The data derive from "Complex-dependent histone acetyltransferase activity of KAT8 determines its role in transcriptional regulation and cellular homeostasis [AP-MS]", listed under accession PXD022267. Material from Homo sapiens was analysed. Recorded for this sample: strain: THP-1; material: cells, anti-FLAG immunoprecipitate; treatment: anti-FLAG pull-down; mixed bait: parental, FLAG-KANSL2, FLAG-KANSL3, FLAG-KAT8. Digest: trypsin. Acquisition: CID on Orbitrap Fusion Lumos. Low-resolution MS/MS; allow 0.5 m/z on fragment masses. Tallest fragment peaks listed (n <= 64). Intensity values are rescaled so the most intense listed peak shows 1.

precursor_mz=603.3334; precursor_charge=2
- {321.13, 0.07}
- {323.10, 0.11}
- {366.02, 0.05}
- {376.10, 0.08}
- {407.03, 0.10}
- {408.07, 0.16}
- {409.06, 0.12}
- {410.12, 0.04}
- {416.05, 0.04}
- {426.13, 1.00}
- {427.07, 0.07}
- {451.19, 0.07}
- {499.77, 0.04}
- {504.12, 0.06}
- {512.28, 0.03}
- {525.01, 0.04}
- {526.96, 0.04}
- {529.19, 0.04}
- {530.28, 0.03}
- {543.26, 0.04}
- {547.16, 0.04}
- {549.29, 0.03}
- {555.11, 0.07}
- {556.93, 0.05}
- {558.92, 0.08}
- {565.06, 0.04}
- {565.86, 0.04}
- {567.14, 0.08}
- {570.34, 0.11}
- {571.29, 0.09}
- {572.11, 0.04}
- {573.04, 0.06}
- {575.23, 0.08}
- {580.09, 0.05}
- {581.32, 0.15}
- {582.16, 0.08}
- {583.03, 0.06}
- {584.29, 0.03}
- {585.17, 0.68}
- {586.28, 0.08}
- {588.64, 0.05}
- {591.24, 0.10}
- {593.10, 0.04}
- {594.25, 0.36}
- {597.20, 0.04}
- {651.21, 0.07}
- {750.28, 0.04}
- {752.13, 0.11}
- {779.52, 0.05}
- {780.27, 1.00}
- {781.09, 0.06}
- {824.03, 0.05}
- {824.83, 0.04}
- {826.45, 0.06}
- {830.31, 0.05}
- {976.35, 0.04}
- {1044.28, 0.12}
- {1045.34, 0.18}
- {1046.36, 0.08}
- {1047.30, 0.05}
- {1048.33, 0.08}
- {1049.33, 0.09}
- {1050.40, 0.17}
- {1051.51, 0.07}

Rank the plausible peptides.
* (tmtpro)-AQFEPPGR	85%

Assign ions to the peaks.
y4+ = 426.13, y5+ = 555.11, y7+ = 830.31, b1+ = 376.10, b2+ = 504.12, b3+ = 651.21, b4+ = 780.27, precursor-H2O++ = 594.25, y4+ isotope = 427.07, b4+ isotope = 781.09

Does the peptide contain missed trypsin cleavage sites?
It has none.

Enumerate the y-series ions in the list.
y4, y5 and y7.